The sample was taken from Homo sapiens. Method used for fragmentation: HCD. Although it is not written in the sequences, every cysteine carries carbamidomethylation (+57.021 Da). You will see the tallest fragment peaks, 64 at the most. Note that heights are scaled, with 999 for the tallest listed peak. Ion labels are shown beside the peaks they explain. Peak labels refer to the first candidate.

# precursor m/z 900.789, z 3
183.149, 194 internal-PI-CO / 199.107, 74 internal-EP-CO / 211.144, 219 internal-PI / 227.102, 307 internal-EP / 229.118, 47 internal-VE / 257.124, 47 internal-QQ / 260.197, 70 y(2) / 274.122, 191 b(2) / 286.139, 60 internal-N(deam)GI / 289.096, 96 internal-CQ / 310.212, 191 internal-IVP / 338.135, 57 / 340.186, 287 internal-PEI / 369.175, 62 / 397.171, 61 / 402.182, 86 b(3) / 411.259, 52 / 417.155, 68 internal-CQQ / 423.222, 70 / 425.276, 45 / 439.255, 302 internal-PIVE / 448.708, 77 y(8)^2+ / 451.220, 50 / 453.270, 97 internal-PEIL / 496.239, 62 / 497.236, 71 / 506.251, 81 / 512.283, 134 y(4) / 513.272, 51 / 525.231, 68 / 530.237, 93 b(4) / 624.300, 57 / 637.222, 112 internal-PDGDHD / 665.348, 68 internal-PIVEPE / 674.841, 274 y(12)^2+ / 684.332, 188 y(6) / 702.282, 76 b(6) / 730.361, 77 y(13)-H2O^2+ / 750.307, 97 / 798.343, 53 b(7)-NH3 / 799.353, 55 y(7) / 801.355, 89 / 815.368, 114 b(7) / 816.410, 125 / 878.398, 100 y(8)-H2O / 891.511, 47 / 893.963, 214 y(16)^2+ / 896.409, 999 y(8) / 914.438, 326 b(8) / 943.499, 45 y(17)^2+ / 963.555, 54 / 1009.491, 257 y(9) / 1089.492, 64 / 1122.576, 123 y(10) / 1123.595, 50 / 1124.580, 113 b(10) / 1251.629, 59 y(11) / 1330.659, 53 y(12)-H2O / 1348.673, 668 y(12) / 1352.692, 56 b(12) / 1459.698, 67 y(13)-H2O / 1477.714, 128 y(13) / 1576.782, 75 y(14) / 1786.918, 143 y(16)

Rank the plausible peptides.
ICQQN(deam)GIVPIVEPEILPDGDHDLK
Reliability: almost certain